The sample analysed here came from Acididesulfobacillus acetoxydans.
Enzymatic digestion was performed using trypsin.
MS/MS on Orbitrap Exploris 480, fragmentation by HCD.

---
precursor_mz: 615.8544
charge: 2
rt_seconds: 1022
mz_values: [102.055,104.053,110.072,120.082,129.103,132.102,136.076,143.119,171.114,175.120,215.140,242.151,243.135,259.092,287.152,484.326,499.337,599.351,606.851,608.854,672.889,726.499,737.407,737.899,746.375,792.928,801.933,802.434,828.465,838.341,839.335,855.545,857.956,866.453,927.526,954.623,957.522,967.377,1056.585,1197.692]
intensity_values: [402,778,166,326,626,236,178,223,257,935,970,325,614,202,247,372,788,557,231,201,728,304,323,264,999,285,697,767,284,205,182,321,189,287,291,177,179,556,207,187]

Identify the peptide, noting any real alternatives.
FRVTGGEPLVR (99%)

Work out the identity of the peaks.
102.055 [imm(E)] | 120.082 [imm(F)] | 175.120 [y1] | 287.152 [b2-NH3] | 484.326 [y4] | 606.851 [precursor-H2O^2] | 828.465 [y8] | 927.526 [y9] | 957.522 [b9] | 1056.585 [b10]